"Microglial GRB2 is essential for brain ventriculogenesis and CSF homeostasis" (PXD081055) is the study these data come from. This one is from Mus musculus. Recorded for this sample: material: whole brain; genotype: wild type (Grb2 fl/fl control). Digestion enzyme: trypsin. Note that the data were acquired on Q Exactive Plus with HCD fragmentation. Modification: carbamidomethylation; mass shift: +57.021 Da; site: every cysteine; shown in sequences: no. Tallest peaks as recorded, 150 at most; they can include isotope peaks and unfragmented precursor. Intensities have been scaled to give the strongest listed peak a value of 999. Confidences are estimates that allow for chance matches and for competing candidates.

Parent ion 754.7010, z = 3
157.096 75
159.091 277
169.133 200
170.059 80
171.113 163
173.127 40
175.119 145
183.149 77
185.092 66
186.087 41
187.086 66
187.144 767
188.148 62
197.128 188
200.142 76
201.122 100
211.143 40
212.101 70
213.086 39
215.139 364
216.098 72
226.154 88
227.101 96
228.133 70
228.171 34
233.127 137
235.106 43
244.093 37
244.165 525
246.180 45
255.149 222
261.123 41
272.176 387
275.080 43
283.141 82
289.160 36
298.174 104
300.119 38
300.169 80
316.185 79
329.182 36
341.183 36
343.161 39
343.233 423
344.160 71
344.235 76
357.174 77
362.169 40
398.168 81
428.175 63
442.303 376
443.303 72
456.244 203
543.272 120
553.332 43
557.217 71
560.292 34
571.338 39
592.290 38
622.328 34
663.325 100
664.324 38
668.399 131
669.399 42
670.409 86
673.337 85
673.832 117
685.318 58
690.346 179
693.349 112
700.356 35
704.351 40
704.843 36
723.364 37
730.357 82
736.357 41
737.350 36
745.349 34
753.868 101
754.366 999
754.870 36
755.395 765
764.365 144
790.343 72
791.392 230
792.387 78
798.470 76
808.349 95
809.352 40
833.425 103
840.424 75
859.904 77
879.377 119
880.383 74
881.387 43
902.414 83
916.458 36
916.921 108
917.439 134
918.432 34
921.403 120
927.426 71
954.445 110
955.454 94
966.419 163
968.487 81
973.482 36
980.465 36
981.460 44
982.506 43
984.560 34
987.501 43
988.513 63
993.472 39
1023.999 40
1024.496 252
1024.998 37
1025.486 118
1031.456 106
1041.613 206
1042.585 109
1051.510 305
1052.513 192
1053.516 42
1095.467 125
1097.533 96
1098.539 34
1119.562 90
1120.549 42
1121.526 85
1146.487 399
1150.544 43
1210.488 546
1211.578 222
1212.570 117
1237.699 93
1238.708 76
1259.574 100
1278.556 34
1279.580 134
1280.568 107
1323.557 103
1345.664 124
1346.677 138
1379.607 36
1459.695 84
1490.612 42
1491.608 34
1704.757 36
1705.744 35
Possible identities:
1. VASQVHAFQENPYTFSPDPK	secure
Modifications: none
Molecular formula: C103H148N26O32
Monoisotopic mass: 2261.0753 Da
Mass error: +2.6 ppm
Intensity explained: 17%
Protein: Kinase non-catalytic C-lobe domain-containing protein 1 (Kndc1, Q0KK55)
Position in protein: 1671-1690
Taxon: Mus musculus
Precursor neutral mass: 2261.081 Da
Order not shown by the fragments: V1-A2, S3-H6, A7-F8, P17-D18, P19-K20
Assignments:
- 244.165: y2
- 1051.510: y9
- 791.392: y7
- 1211.578: b11
- 456.244: y4
- 1052.513: y9 iso1
- 690.346: y6
- 171.113: b2
- 543.272: y5
- 954.445: y8
- 1097.533: b10
- 955.454: y8 iso1
- 226.154: y2-H2O
- 968.487: b9
- 840.424: b8
- 1053.516: y9 iso2
- 736.357: b13^2
- 341.183: y3-H2O
- 622.328: b6
- 1098.539: b10 iso1